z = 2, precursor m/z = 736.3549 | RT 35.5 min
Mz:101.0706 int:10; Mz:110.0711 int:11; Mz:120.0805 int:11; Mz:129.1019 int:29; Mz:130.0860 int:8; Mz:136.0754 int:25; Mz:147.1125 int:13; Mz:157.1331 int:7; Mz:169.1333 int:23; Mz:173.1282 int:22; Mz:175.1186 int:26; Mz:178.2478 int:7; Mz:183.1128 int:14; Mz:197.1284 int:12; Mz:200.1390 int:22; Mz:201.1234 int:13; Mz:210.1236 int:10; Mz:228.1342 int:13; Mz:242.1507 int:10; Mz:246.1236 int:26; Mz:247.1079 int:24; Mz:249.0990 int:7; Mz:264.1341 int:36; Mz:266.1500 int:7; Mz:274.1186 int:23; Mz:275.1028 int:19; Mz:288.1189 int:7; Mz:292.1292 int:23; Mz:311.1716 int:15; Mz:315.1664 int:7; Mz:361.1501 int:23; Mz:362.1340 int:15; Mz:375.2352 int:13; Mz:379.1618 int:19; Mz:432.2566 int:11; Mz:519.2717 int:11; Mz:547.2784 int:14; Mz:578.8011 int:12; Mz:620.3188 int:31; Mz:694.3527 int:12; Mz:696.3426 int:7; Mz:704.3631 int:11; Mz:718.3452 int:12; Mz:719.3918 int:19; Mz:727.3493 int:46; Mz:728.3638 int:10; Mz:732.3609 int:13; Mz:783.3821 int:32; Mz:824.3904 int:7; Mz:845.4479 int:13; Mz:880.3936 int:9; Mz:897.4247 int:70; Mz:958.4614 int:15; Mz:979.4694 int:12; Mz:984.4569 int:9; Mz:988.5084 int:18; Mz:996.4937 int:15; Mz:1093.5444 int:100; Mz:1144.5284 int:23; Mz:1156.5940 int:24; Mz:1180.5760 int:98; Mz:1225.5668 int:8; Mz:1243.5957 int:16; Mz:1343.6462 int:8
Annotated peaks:
| m/z | ion |
|---|---|
| 175.1186 | y1+ |
| 519.2717 | y4+ |
| 620.3188 | y5+ |
| 783.3821 | y6+ |
| 897.4247 | y7+ |
| 996.4937 | y8+ |
| 1093.5444 | y9+ |
| 547.2784 | y9++ |
| 1180.5760 | y10+ |
| 1343.6462 | y11+ |
| 292.1292 | b2+ |
| 379.1618 | b3+ |
| 880.3936 | y7-NH3+ |
| 979.4694 | y8-NH3+ |
| 274.1186 | b2-H2O+ |
| 275.1028 | b2-NH3+ |
| 361.1501 | b3-H2O+ |
| 362.1340 | b3-NH3+ |
| 101.0706 | a1+ |
| 264.1341 | a2+ |
| 727.3493 | prec-H2O++ |
| 169.1333 | internal PV-CO |
| 197.1284 | internal PV |
| 311.1716 | internal PVN |
| 136.0754 | Imm-Y |
First choice: QYSPVNYTMNVR
Confidence: 99%
Elemental formula: C64H98N18O20S | Monoisotopic mass: 1470.6925 Da | Precursor neutral mass: 1470.695 Da | Residues the ladder does not order: M9-V11

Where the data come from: Origin (species): Prevotella intermedia ATCC 25611 = DSM 20706. Conditions of this sample: strain: ATCC 25611. Protease: trypsin. What were the spectra measured on? Orbitrap Fusion Lumos.